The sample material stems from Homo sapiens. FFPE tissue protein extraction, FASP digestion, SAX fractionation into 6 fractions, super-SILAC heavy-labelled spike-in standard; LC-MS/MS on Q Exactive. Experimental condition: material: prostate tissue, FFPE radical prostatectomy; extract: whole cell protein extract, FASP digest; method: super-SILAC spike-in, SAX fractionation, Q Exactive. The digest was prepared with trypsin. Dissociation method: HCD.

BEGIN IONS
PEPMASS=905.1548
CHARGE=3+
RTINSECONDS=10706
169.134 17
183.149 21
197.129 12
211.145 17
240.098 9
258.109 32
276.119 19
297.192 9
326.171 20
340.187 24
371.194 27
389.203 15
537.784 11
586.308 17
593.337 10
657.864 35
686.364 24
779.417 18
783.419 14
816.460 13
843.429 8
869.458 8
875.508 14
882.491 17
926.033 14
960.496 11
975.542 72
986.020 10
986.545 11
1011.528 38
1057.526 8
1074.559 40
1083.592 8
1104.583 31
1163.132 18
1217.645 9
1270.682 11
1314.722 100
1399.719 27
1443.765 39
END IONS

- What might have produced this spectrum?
  SSTLPAKFQNPVEPIEPVWFSLAR
Match confidence: 0.99

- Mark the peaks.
  169.134 -> int PV-CO, 183.149 -> int LP-CO, 197.129 -> int PV, 211.145 -> int LP, 258.109 -> b3-H2O, 276.119 -> b3, 297.192 -> int PAK, 326.171 -> int PVE, 340.187 -> int EPI, 371.194 -> b4-H2O, 389.203 -> b4, 537.784 -> b10^2+, 586.308 -> b11^2+, 593.337 -> y5, 657.864 -> y11^2+, 686.364 -> int PAKFQN, 779.417 -> y6, 975.542 -> y8, 1057.526 -> b10-NH3, 1074.559 -> b10, 1104.583 -> y9, 1163.132 -> y20^2+, 1270.682 -> b12, 1314.722 -> y11, 1399.719 -> b13, 1443.765 -> y12

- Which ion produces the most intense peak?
  The signal at m/z 1314.722 corresponds to y11, namely the last 11 residues (PIEPVWFSLAR), charge 1+.

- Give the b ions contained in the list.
  b3, b4, b10, b11, b12 and b13.

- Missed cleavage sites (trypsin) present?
  No cut occurred after K7, so the count is 1.

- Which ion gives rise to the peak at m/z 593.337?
  The ion y5 gives the peak at m/z 593.337; it corresponds to the last 5 residues (FSLAR), charge 1+.